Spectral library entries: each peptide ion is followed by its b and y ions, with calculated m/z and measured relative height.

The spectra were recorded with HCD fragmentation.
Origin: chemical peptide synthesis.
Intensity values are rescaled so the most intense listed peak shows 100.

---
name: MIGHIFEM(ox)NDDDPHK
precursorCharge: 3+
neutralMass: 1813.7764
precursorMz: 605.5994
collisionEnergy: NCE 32
mass: [147.113, 191.116, 245.132, 284.172, 302.153, 381.224, 414.707, 439.212, 488.225, 494.195, 496.251, 552.296, 602.760, 611.278, 632.251, 688.793, 699.365, 726.305, 785.833, 828.407, 834.843, 840.348, 842.375, 975.443, 987.384, 1116.426, 1263.495, 1376.579]
h: [16, 4, 12, 16, 2, 100, 4, 19, 4, 7, 10, 19, 3, 18, 2, 3, 12, 20, 16, 20, 2, 21, 9, 7, 4, 4, 9, 4]
label: ["y(1)+", "y(3)++", "b(2)+", "y(2)+", "b(3)+", "y(3)+", "b(7)++", "b(4)+", "b(8)++", "y(8)++", "y(4)+", "b(5)+", "b(10)++", "y(5)+", "y(10)++", "y(11)++", "b(6)+", "y(6)+", "y(13)++", "b(7)+", "b(14)++", "y(7)+", "y(14)++", "b(8)+", "y(8)+", "y(9)+", "y(10)+", "y(11)+"]

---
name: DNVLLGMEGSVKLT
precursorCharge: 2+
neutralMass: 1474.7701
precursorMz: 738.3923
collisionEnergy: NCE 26
mass: [120.066, 230.077, 233.150, 329.146, 361.245, 442.230, 460.313, 547.345, 555.314, 574.323, 604.366, 612.335, 622.321, 623.857, 678.863, 680.879, 733.409, 743.376, 864.450, 872.418, 921.471, 929.440, 1016.472, 1034.555, 1115.540, 1147.639, 1243.635, 1246.708, 1356.719]
h: [5, 62, 22, 100, 26, 72, 4, 4, 33, 3, 16, 12, 3, 3, 5, 1, 15, 8, 13, 8, 91, 4, 4, 52, 5, 31, 3, 4, 1]
label: ["y(1)+", "b(2)+", "y(2)+", "b(3)+", "y(3)+", "b(4)+", "y(4)+", "y(5)+", "b(5)+", "y(11)++", "y(6)+", "b(6)+", "b(12)++", "y(12)++", "b(13)++", "y(13)++", "y(7)+", "b(7)+", "y(8)+", "b(8)+", "y(9)+", "b(9)+", "b(10)+", "y(10)+", "b(11)+", "y(11)+", "b(12)+", "y(12)+", "b(13)+"]

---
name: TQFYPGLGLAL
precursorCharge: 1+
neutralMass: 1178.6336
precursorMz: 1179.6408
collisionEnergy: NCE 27
mass: [230.114, 377.182, 540.245, 637.298, 640.403, 694.320, 803.466, 807.404, 864.425, 977.509, 1048.546]
h: [7, 11, 5, 1, 100, 2, 14, 8, 5, 12, 8]
label: ["b(2)+", "b(3)+", "b(4)+", "b(5)+", "y(7)+", "b(6)+", "y(8)+", "b(7)+", "b(8)+", "b(9)+", "b(10)+"]

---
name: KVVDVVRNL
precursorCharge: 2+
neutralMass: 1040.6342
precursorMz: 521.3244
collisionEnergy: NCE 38
mass: [132.102, 228.171, 246.145, 327.239, 402.246, 442.266, 455.777, 501.314, 541.334, 600.383, 640.403, 715.410, 814.478, 913.547]
h: [2, 7, 2, 3, 5, 2, 1, 9, 2, 43, 1, 42, 100, 45]
label: ["y(1)+", "b(2)+", "y(2)+", "b(3)+", "y(3)+", "b(4)+", "b(8)++", "y(4)+", "b(5)+", "y(5)+", "b(6)+", "y(6)+", "y(7)+", "y(8)+"]

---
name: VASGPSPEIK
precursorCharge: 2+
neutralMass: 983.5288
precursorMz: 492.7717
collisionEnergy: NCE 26
mass: [147.113, 171.113, 258.145, 260.197, 315.166, 335.692, 364.203, 389.239, 407.719, 443.237, 486.292, 573.324, 670.377, 725.346, 727.398, 814.430, 838.430, 885.468]
h: [4, 41, 7, 6, 3, 18, 5, 1, 12, 3, 8, 4, 26, 1, 22, 100, 1, 24]
label: ["y(1)+", "b(2)+", "b(3)+", "y(2)+", "b(4)+", "y(6)++", "y(7)++", "y(3)+", "y(8)++", "y(9)++", "y(4)+", "y(5)+", "y(6)+", "b(8)+", "y(7)+", "y(8)+", "b(9)+", "y(9)+"]

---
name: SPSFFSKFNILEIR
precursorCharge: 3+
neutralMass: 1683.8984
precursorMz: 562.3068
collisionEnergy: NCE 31
mass: [175.119, 185.092, 265.668, 272.124, 288.203, 322.211, 391.198, 417.246, 419.193, 464.732, 516.814, 521.753, 530.330, 560.330, 566.261, 633.864, 643.414, 653.293, 707.398, 750.914, 755.901, 757.457, 781.388, 799.440, 904.525, 928.456, 1032.620, 1042.499, 1119.652, 1155.583, 1266.720]
h: [12, 53, 3, 12, 52, 1, 7, 33, 4, 1, 21, 1, 77, 34, 6, 68, 30, 2, 45, 100, 6, 49, 3, 7, 72, 4, 13, 5, 24, 2, 7]
label: ["y(1)+", "b(2)+", "y(4)++", "b(3)+", "y(2)+", "y(5)++", "b(7)++", "y(3)+", "b(4)+", "b(8)++", "y(8)++", "b(9)++", "y(4)+", "y(9)++", "b(5)+", "y(10)++", "y(5)+", "b(6)+", "y(11)++", "y(12)++", "b(13)++", "y(6)+", "b(7)+", "y(13)++", "y(7)+", "b(8)+", "y(8)+", "b(9)+", "y(9)+", "b(10)+", "y(10)+"]

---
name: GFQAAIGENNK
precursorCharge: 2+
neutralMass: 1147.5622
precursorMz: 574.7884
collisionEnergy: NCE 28
mass: [147.113, 205.097, 261.156, 333.156, 404.193, 472.743, 475.230, 504.241, 561.263, 674.347, 745.384, 816.421, 944.480]
h: [34, 25, 12, 42, 23, 13, 28, 15, 100, 74, 73, 84, 16]
label: ["y(1)+", "b(2)+", "y(2)+", "b(3)+", "b(4)+", "y(9)++", "b(5)+", "y(4)+", "y(5)+", "y(6)+", "y(7)+", "y(8)+", "y(9)+"]

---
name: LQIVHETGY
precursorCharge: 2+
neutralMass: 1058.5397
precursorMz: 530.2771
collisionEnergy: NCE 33
mass: [182.081, 239.103, 242.150, 296.184, 340.150, 353.164, 355.234, 360.706, 409.706, 411.229, 439.740, 454.302, 469.193, 473.735, 606.252, 705.320, 720.404, 818.404, 821.452, 878.473, 946.463]
h: [47, 34, 100, 1, 5, 1, 11, 3, 1, 1, 1, 2, 2, 1, 31, 12, 4, 27, 3, 4, 5]
label: ["y(1)+", "y(2)+", "b(2)+", "b(5)++", "y(3)+", "y(6)++", "b(3)+", "b(6)++", "y(7)++", "b(7)++", "b(8)++", "b(4)+", "y(4)+", "y(8)++", "y(5)+", "y(6)+", "b(6)+", "y(7)+", "b(7)+", "b(8)+", "y(8)+"]

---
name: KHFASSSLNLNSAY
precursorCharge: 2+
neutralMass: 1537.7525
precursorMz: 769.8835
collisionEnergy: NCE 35
mass: [182.081, 253.118, 266.161, 340.150, 413.230, 429.727, 454.193, 484.267, 486.749, 543.291, 571.299, 643.828, 658.331, 745.363, 858.447, 972.490, 1085.574]
h: [100, 29, 39, 17, 31, 12, 6, 26, 56, 31, 24, 11, 16, 24, 44, 100, 45]
label: ["y(1)+", "y(2)+", "b(2)+", "y(3)+", "b(3)+", "b(8)++", "y(4)+", "b(4)+", "b(9)++", "b(10)++", "b(5)+", "b(12)++", "b(6)+", "b(7)+", "b(8)+", "b(9)+", "b(10)+"]

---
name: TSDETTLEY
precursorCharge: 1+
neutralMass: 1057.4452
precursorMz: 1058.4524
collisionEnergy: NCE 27
mass: [182.081, 189.087, 304.114, 311.124, 424.208, 433.157, 525.255, 534.204, 626.303, 635.252, 748.336, 877.379]
h: [9, 7, 35, 21, 10, 100, 11, 59, 13, 61, 83, 68]
label: ["y(1)+", "b(2)+", "b(3)+", "y(2)+", "y(3)+", "b(4)+", "y(4)+", "b(5)+", "y(5)+", "b(6)+", "b(7)+", "b(8)+"]

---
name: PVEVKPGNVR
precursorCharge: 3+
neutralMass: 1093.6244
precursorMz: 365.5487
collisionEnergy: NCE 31
mass: [175.119, 197.128, 271.656, 326.171, 335.703, 388.230, 425.239, 445.252, 449.759, 499.293, 542.305, 670.399, 769.468]
h: [10, 12, 19, 17, 9, 5, 4, 17, 6, 13, 100, 11, 9]
label: ["y(1)+", "b(2)+", "y(5)++", "b(3)+", "y(6)++", "y(3)+", "b(4)+", "y(4)+", "y(8)++", "y(9)++", "y(5)+", "y(6)+", "y(7)+"]

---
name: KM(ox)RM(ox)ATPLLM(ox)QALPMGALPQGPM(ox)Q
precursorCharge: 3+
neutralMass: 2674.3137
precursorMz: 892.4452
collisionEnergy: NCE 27
mass: [147.076, 294.112, 391.165, 448.186, 537.794, 611.311, 673.297, 675.341, 710.859, 751.359, 767.401, 786.381, 881.448, 909.958, 945.477, 961.496, 1002.019, 1114.575, 1142.533, 1143.085, 1533.795]
h: [25, 8, 35, 36, 4, 5, 100, 12, 31, 5, 48, 6, 9, 6, 30, 5, 89, 29, 22, 26, 11]
label: ["y(1)+", "y(2)+", "y(3)+", "y(4)+", "b(9)++", "b(10)++", "y(6)+", "b(11)++", "b(12)++", "b(6)+", "b(13)++", "y(7)+", "b(15)++", "b(16)++", "b(17)++", "b(8)+", "b(18)++", "b(20)++", "y(11)+", "b(21)++", "b(13)+"]